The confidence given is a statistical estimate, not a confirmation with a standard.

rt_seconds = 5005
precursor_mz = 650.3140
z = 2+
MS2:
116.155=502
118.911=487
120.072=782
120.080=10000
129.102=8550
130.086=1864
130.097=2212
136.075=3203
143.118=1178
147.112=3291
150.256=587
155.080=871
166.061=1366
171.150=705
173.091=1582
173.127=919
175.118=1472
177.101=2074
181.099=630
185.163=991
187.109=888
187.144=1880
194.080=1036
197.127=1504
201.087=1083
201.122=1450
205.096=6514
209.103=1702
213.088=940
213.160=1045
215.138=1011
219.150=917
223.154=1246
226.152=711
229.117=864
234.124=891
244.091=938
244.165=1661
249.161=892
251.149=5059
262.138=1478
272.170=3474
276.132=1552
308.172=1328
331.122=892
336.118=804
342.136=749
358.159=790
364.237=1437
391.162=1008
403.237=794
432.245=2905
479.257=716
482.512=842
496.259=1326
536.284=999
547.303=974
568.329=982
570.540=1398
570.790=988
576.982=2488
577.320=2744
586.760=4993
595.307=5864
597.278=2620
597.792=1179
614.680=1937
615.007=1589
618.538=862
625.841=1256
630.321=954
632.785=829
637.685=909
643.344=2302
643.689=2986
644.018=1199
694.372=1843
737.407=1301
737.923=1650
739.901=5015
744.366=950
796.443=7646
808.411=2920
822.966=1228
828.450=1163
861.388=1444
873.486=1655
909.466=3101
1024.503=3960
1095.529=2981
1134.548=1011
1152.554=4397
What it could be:
* FGADTNVYGLDK	weak
* FGADTNVYGIDK	weak
I/L variants: identical fragment masses.
Precursor neutral mass: 1298.613 Da
Fragment assignments, taking the likeliest candidate: 147.112: y1; 262.138: y2; 432.245: y4; 595.307: y5; 694.372: y6; 808.411: y7; 909.466: y8; 1024.503: y9; 1095.529: y10; 1152.554: y11; 205.096: b2; 276.132: b3; 391.162: b4; 129.102: y1-H2O; 130.086: y1-NH3; 1134.548: y11-H2O; 177.101: a2; 244.091: internal-GAD; 331.122: internal-DTN; 120.080: F immonium; 136.075: Y immonium

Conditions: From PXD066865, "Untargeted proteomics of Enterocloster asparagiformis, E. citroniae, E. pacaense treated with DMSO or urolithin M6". Protein cleavage by trypsin. What were the spectra measured on? Orbitrap Fusion.